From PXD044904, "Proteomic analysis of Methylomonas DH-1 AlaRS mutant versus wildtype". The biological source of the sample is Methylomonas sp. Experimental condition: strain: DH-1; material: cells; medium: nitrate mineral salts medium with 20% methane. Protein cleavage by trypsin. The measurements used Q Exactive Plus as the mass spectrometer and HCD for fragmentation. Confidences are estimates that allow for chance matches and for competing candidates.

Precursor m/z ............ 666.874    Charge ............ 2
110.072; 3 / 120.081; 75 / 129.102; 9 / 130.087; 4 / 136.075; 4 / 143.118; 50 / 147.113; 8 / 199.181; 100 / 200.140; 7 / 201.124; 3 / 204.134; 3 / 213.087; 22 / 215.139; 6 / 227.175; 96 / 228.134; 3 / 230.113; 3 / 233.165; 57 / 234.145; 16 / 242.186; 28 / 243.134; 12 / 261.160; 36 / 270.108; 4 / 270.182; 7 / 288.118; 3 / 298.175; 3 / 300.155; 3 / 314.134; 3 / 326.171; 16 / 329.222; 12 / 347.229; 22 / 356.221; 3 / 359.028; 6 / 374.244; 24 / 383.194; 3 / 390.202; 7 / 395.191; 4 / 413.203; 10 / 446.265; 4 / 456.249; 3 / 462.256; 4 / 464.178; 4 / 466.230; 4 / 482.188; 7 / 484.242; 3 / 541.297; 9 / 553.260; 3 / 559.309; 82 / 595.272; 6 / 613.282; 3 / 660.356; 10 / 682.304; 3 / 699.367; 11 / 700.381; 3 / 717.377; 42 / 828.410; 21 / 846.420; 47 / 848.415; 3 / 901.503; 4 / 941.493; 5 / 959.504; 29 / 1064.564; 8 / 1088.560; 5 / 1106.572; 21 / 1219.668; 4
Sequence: ILFLEGTPDLSK
Posterior probability: 99%
Close rivals: none found
Peak identities:
120.081,imm F
129.102,y1-H2O
130.087,y1-NH3
147.113,y1
199.181,a2
201.124,int. LS
213.087,int. PD
215.139,int. LE-CO
227.175,b2
233.165,int. LF-CO
234.145,y2
243.134,int. LE
261.160,int. LF
270.108,int. EGT-H2O
288.118,int. EGT
300.155,int. LEG
314.134,int. TPD
326.171,int. PDL
329.222,y3-H2O
347.229,y3
374.244,b3
390.202,int. FLE
413.203,int. PDLS
462.256,y4
541.297,y5-H2O
559.309,y5
660.356,y6
699.367,y7-H2O
717.377,y7
828.410,y8-H2O
846.420,y8
941.493,y9-H2O
959.504,y9
1088.560,y10-H2O
1106.572,y10
1219.668,y11